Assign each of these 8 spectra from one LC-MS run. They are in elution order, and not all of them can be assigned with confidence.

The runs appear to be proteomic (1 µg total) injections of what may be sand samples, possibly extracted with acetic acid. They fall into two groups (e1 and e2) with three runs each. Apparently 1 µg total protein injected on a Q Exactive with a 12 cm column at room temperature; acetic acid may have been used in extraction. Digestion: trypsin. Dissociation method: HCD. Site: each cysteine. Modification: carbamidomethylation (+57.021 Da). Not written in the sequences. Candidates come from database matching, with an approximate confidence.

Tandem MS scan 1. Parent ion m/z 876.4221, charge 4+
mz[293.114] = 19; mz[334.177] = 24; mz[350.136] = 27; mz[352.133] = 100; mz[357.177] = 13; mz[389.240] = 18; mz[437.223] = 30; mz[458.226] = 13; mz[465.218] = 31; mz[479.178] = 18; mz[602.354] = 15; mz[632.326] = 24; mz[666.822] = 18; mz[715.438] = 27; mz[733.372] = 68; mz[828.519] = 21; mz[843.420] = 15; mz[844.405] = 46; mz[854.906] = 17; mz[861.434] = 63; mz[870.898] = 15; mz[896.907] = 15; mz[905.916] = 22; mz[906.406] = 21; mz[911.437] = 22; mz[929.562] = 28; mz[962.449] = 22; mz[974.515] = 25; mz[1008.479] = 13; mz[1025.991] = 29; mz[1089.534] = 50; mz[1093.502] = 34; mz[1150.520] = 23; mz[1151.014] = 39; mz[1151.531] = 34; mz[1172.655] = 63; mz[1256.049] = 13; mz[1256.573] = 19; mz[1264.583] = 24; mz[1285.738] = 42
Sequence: DAYEPEWPDREHLTAIFDNLDIQTNELEK with an M+1 precursor (strong)
Molecular formula: C155H229N39O54
Monoisotopic mass: 3500.6372 Da
Cleavages seen: 12 of 28
Peak annotations:
mz[293.114] = 19 [internal YE]; mz[334.177] = 24 [n/a]; mz[350.136] = 27 [b3]; mz[352.133] = 100 [n/a]; mz[357.177] = 13 [internal DIQ]; mz[389.240] = 18 [y3]; mz[437.223] = 30 [n/a]; mz[458.226] = 13 [internal DIQT]; mz[465.218] = 31 [n/a]; mz[479.178] = 18 [b4]; mz[602.354] = 15 [n/a]; mz[632.326] = 24 [y5]; mz[666.822] = 18 [n/a]; mz[715.438] = 27 [n/a]; mz[733.372] = 68 [y6]; mz[828.519] = 21 [n/a]; mz[843.420] = 15 [y7-H2O]; mz[844.405] = 46 [y7-NH3]; mz[854.906] = 17 [n/a]; mz[861.434] = 63 [y7]; mz[870.898] = 15 [n/a]; mz[896.907] = 15 [b15-H2O^2]; mz[905.916] = 22 [b15^2]; mz[906.406] = 21 [n/a]; mz[911.437] = 22 [n/a]; mz[929.562] = 28 [n/a]; mz[962.449] = 22 [b16^2]; mz[974.515] = 25 [y8]; mz[1008.479] = 13 [n/a]; mz[1025.991] = 29 [n/a]; mz[1089.534] = 50 [y9]; mz[1093.502] = 34 [b18^2]; mz[1150.520] = 23 [b19^2]; mz[1151.014] = 39 [b19^2 isotope]; mz[1151.531] = 34 [n/a]; mz[1172.655] = 63 [n/a]; mz[1256.049] = 13 [b21-NH3^2]; mz[1256.573] = 19 [n/a]; mz[1264.583] = 24 [b21^2]; mz[1285.738] = 42 [n/a]

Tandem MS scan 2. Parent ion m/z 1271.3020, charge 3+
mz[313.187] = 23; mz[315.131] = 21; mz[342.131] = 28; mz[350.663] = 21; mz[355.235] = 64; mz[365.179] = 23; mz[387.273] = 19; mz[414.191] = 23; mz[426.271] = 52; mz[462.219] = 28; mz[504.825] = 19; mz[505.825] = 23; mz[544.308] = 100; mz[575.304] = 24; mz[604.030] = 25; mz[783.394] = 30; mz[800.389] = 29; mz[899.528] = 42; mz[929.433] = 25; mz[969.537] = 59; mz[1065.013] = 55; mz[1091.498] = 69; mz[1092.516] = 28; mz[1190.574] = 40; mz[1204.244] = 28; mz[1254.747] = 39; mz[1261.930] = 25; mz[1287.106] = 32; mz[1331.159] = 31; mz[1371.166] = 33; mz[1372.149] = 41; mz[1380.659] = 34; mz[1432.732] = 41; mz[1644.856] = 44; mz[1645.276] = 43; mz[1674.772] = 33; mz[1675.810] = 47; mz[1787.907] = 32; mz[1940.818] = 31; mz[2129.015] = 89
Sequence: LQLAVGGEAVNSVDDLTPEDLGWAGLVYEHSLGEEK with an M+1 precursor (strong)
Molecular formula: C168H260N42O59
Monoisotopic mass: 3809.8636 Da
Cleavages seen: 9 of 35
Peak annotations:
mz[313.187] = 23 [internal QLA]; mz[315.131] = 21 [internal GGEA]; mz[342.131] = 28 [internal PED]; mz[350.663] = 21 [n/a]; mz[355.235] = 64 [b3]; mz[365.179] = 23 [n/a]; mz[387.273] = 19 [n/a]; mz[414.191] = 23 [n/a]; mz[426.271] = 52 [b4]; mz[462.219] = 28 [y4]; mz[504.825] = 19 [n/a]; mz[505.825] = 23 [n/a]; mz[544.308] = 100 [n/a]; mz[575.304] = 24 [y5]; mz[604.030] = 25 [n/a]; mz[783.394] = 30 [n/a]; mz[800.389] = 29 [y14-H2O^2]; mz[899.528] = 42 [n/a]; mz[929.433] = 25 [n/a]; mz[969.537] = 59 [n/a]; mz[1065.013] = 55 [y19^2]; mz[1091.498] = 69 [y9]; mz[1092.516] = 28 [n/a]; mz[1190.574] = 40 [y10]; mz[1204.244] = 28 [n/a]; mz[1254.747] = 39 [n/a]; mz[1261.930] = 25 [n/a]; mz[1287.106] = 32 [y23^2]; mz[1331.159] = 31 [n/a]; mz[1371.166] = 33 [n/a]; mz[1372.149] = 41 [n/a]; mz[1380.659] = 34 [n/a]; mz[1432.732] = 41 [n/a]; mz[1644.856] = 44 [n/a]; mz[1645.276] = 43 [n/a]; mz[1674.772] = 33 [n/a]; mz[1675.810] = 47 [n/a]; mz[1787.907] = 32 [y16]; mz[1940.818] = 31 [n/a]; mz[2129.015] = 89 [y19]

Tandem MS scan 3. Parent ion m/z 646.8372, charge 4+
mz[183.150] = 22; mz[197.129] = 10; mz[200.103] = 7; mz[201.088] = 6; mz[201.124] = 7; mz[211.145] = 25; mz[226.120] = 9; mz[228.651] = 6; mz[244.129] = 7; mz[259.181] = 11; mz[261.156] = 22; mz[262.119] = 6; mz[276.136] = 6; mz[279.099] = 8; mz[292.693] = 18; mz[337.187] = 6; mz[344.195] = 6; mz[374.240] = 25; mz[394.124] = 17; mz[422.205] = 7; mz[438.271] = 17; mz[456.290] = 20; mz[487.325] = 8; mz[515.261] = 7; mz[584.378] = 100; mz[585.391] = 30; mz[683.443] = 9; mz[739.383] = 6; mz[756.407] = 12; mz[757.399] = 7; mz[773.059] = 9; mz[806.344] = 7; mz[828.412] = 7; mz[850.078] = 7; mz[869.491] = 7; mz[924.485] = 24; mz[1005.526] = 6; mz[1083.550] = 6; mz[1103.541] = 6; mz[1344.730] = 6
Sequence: LGAPVFGNLFQAEYDDYVPILNK with an M+1 precursor (strong)
Molecular formula: C122H179N27O35
Monoisotopic mass: 2582.3057 Da
Cleavages seen: 8 of 22
Peak annotations:
mz[183.150] = 22 [internal PI-CO]; mz[197.129] = 10 [internal PV]; mz[200.103] = 7 [internal QA]; mz[201.088] = 6 [internal AE]; mz[201.124] = 7 [n/a]; mz[211.145] = 25 [internal PI]; mz[226.120] = 9 [internal GAP]; mz[228.651] = 6 [n/a]; mz[244.129] = 7 [y2-NH3]; mz[259.181] = 11 [n/a]; mz[261.156] = 22 [y2]; mz[262.119] = 6 [n/a]; mz[276.136] = 6 [internal FQ]; mz[279.099] = 8 [internal YD]; mz[292.693] = 18 [y5^2]; mz[337.187] = 6 [n/a]; mz[344.195] = 6 [internal PVF]; mz[374.240] = 25 [y3]; mz[394.124] = 17 [internal YDD]; mz[422.205] = 7 [n/a]; mz[438.271] = 17 [b5]; mz[456.290] = 20 [n/a]; mz[487.325] = 8 [y4]; mz[515.261] = 7 [internal PVFGN]; mz[584.378] = 100 [y5]; mz[585.391] = 30 [n/a]; mz[683.443] = 9 [y6]; mz[739.383] = 6 [b8-NH3]; mz[756.407] = 12 [b8]; mz[757.399] = 7 [n/a]; mz[773.059] = 9 [n/a]; mz[806.344] = 7 [n/a]; mz[828.412] = 7 [n/a]; mz[850.078] = 7 [n/a]; mz[869.491] = 7 [b9]; mz[924.485] = 24 [n/a]; mz[1005.526] = 6 [n/a]; mz[1083.550] = 6 [n/a]; mz[1103.541] = 6 [n/a]; mz[1344.730] = 6 [n/a]

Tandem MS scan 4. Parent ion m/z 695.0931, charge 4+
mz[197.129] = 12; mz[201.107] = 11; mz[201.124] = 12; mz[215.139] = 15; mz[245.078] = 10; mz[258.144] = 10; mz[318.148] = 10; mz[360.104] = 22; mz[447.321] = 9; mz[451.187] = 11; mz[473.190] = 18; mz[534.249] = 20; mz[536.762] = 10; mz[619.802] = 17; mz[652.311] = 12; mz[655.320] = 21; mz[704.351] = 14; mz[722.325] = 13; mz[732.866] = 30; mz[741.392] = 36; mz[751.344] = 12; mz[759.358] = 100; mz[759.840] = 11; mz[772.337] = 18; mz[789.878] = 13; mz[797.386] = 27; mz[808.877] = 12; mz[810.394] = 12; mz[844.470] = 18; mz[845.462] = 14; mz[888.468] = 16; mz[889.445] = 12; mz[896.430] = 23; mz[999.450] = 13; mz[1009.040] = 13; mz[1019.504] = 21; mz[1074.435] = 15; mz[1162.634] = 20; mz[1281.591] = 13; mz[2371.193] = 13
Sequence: DAIDEDLLNAIEGVANNIHPQNGSEK with an M+1 precursor (strong)
Molecular formula: C116H186N34O45
Monoisotopic mass: 2775.3311 Da
Cleavages seen: 8 of 25
Peak annotations:
mz[197.129] = 12 [n/a]; mz[201.107] = 11 [n/a]; mz[201.124] = 12 [n/a]; mz[215.139] = 15 [n/a]; mz[245.078] = 10 [n/a]; mz[258.144] = 10 [y2-H2O]; mz[318.148] = 10 [n/a]; mz[360.104] = 22 [internal DED]; mz[447.321] = 9 [n/a]; mz[451.187] = 11 [n/a]; mz[473.190] = 18 [internal IDED]; mz[534.249] = 20 [y5]; mz[536.762] = 10 [n/a]; mz[619.802] = 17 [n/a]; mz[652.311] = 12 [n/a]; mz[655.320] = 21 [n/a]; mz[704.351] = 14 [y13^2]; mz[722.325] = 13 [n/a]; mz[732.866] = 30 [y14^2]; mz[741.392] = 36 [n/a]; mz[751.344] = 12 [n/a]; mz[759.358] = 100 [y7]; mz[759.840] = 11 [n/a]; mz[772.337] = 18 [b7]; mz[789.878] = 13 [n/a]; mz[797.386] = 27 [y15^2]; mz[808.877] = 12 [n/a]; mz[810.394] = 12 [n/a]; mz[844.470] = 18 [n/a]; mz[845.462] = 14 [n/a]; mz[888.468] = 16 [n/a]; mz[889.445] = 12 [y17^2]; mz[896.430] = 23 [y8]; mz[999.450] = 13 [b9]; mz[1009.040] = 13 [n/a]; mz[1019.504] = 21 [n/a]; mz[1074.435] = 15 [n/a]; mz[1162.634] = 20 [n/a]; mz[1281.591] = 13 [n/a]; mz[2371.193] = 13 [n/a]

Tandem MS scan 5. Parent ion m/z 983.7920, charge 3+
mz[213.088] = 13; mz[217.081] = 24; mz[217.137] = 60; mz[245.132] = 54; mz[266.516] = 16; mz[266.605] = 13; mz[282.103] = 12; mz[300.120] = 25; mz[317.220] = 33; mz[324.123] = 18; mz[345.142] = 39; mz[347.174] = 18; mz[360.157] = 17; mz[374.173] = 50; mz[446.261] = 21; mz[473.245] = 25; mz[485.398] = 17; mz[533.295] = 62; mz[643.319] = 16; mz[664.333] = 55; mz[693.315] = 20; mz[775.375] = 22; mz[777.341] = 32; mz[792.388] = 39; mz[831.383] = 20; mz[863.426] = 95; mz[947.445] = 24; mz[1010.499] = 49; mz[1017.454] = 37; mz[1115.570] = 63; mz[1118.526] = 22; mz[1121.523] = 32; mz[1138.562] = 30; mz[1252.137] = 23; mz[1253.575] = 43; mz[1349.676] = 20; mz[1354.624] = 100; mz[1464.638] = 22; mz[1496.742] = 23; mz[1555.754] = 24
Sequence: LMEVETGADAFTESITDQFAQMSEGLK with an M+1 precursor (very strong)
Molecular formula: C126H198N30O47S2
Monoisotopic mass: 2947.3467 Da
Cleavages seen: 15 of 26
Peak annotations:
mz[213.088] = 13 [n/a]; mz[217.081] = 24 [internal ES]; mz[217.137] = 60 [a2]; mz[245.132] = 54 [b2]; mz[266.516] = 16 [n/a]; mz[266.605] = 13 [n/a]; mz[282.103] = 12 [n/a]; mz[300.120] = 25 [n/a]; mz[317.220] = 33 [y3]; mz[324.123] = 18 [n/a]; mz[345.142] = 39 [internal TDQ]; mz[347.174] = 18 [n/a]; mz[360.157] = 17 [internal MEV]; mz[374.173] = 50 [b3]; mz[446.261] = 21 [y4]; mz[473.245] = 25 [b4]; mz[485.398] = 17 [n/a]; mz[533.295] = 62 [y5]; mz[643.319] = 16 [n/a]; mz[664.333] = 55 [y6]; mz[693.315] = 20 [n/a]; mz[775.375] = 22 [y7-NH3]; mz[777.341] = 32 [n/a]; mz[792.388] = 39 [y7]; mz[831.383] = 20 [b8]; mz[863.426] = 95 [y8]; mz[947.445] = 24 [n/a]; mz[1010.499] = 49 [y9]; mz[1017.454] = 37 [b10]; mz[1115.570] = 63 [n/a]; mz[1118.526] = 22 [n/a]; mz[1121.523] = 32 [y10-NH3]; mz[1138.562] = 30 [y10]; mz[1252.137] = 23 [n/a]; mz[1253.575] = 43 [y11]; mz[1349.676] = 20 [n/a]; mz[1354.624] = 100 [y12]; mz[1464.638] = 22 [n/a]; mz[1496.742] = 23 [n/a]; mz[1555.754] = 24 [n/a]

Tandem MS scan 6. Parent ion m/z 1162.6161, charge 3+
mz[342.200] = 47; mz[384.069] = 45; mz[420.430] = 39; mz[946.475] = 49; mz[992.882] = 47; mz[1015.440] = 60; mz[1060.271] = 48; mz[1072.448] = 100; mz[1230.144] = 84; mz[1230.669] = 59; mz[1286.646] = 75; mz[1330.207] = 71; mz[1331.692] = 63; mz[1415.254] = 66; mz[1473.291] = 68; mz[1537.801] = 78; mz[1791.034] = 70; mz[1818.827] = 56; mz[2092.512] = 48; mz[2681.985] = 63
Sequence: IDLAQDGLSIANVRPLIPQALTIGGEYICSMR with an M+1 precursor (weak)
Peak annotations:
mz[342.200] = 47 [b3]; mz[384.069] = 45 [n/a]; mz[420.430] = 39 [n/a]; mz[946.475] = 49 [n/a]; mz[992.882] = 47 [n/a]; mz[1015.440] = 60 [y8]; mz[1060.271] = 48 [n/a]; mz[1072.448] = 100 [y9]; mz[1230.144] = 84 [y22^2]; mz[1230.669] = 59 [n/a]; mz[1286.646] = 75 [n/a]; mz[1330.207] = 71 [y24^2]; mz[1331.692] = 63 [n/a]; mz[1415.254] = 66 [y26^2]; mz[1473.291] = 68 [n/a]; mz[1537.801] = 78 [b29-H2O^2]; mz[1791.034] = 70 [n/a]; mz[1818.827] = 56 [n/a]; mz[2092.512] = 48 [n/a]; mz[2681.985] = 63 [n/a]

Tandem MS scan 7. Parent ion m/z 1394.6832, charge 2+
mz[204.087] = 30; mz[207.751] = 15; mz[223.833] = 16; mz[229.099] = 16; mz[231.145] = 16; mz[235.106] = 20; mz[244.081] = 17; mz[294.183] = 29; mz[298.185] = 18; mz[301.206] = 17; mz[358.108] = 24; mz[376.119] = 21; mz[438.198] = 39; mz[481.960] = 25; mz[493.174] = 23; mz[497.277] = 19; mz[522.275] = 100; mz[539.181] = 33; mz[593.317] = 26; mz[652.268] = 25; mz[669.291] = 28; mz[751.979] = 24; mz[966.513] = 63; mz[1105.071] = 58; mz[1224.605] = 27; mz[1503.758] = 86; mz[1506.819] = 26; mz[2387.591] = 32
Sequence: YEQSAPPN[+0.9840]EFLSAWSIPYIAPMFK with an M+1 precursor (weak) / YEQSAPPNEFLSAWSIPYIAPMFK with an M+2 precursor (very weak)
A deamidated peptide is hard to tell from a heavier isotope of the unmodified one.
Peak annotations for the leading candidate:
mz[204.087] = 30 [n/a]; mz[207.751] = 15 [n/a]; mz[223.833] = 16 [n/a]; mz[229.099] = 16 [n/a]; mz[231.145] = 16 [n/a]; mz[235.106] = 20 [n/a]; mz[244.081] = 17 [n/a]; mz[294.183] = 29 [y2]; mz[298.185] = 18 [n/a]; mz[301.206] = 17 [n/a]; mz[358.108] = 24 [n/a]; mz[376.119] = 21 [n/a]; mz[438.198] = 39 [n/a]; mz[481.960] = 25 [n/a]; mz[493.174] = 23 [n/a]; mz[497.277] = 19 [n/a]; mz[522.275] = 100 [y4]; mz[539.181] = 33 [n/a]; mz[593.317] = 26 [y5]; mz[652.268] = 25 [n/a]; mz[669.291] = 28 [n/a]; mz[751.979] = 24 [n/a]; mz[966.513] = 63 [y8]; mz[1105.071] = 58 [y19^2]; mz[1224.605] = 27 [n/a]; mz[1503.758] = 86 [n/a]; mz[1506.819] = 26 [n/a]; mz[2387.591] = 32 [n/a]

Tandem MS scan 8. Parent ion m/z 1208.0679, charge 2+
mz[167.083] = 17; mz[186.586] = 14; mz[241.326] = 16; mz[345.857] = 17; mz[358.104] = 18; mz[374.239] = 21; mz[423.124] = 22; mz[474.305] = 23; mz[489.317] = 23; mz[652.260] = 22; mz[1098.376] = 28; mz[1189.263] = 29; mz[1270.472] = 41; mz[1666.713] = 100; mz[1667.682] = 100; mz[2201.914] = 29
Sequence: FVAGFLLPWLTAGSDSDEMDDK with an M+1 precursor (weak)
Peak annotations:
mz[167.083] = 17 [n/a]; mz[186.586] = 14 [n/a]; mz[241.326] = 16 [n/a]; mz[345.857] = 17 [n/a]; mz[358.104] = 18 [n/a]; mz[374.239] = 21 [n/a]; mz[423.124] = 22 [n/a]; mz[474.305] = 23 [n/a]; mz[489.317] = 23 [n/a]; mz[652.260] = 22 [n/a]; mz[1098.376] = 28 [y10]; mz[1189.263] = 29 [n/a]; mz[1270.472] = 41 [y12]; mz[1666.713] = 100 [y15]; mz[1667.682] = 100 [n/a]; mz[2201.914] = 29 [n/a]